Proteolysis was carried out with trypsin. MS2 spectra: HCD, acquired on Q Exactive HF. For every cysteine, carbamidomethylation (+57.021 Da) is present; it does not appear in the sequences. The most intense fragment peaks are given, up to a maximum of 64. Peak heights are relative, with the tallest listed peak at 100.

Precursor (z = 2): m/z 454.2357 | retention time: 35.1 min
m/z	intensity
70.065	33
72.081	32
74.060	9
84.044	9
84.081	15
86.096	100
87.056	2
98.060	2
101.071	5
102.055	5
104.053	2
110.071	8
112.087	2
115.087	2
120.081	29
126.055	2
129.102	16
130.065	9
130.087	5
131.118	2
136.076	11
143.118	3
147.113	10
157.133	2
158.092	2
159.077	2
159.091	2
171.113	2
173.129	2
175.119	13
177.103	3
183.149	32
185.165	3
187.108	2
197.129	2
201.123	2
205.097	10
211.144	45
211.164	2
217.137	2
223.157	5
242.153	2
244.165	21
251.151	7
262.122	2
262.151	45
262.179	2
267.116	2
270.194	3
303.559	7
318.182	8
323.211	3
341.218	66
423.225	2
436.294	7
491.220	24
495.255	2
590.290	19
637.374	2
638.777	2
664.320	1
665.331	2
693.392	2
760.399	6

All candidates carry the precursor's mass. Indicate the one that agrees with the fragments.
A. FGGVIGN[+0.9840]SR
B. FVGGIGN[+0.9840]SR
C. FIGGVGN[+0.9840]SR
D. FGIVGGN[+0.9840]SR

Option D: FGIVGGN[+0.9840]SR. Count of matched b and y ions: 5 for A, 3 for B, 5 for C and 7 for D.

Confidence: 99%
Identified fragments: Imm-V = 72.081, Imm-L/I = 86.096, Imm-R-NH3 = 112.087, Imm-F = 120.081, int. GI-CO = 143.118, y1-NH3 = 158.092, int. GI = 171.113, y1 = 175.119, a2 = 177.103, b2 = 205.097, y2 = 262.151, b3 = 318.182, y5 = 491.220, y6 = 590.290, y8 = 760.399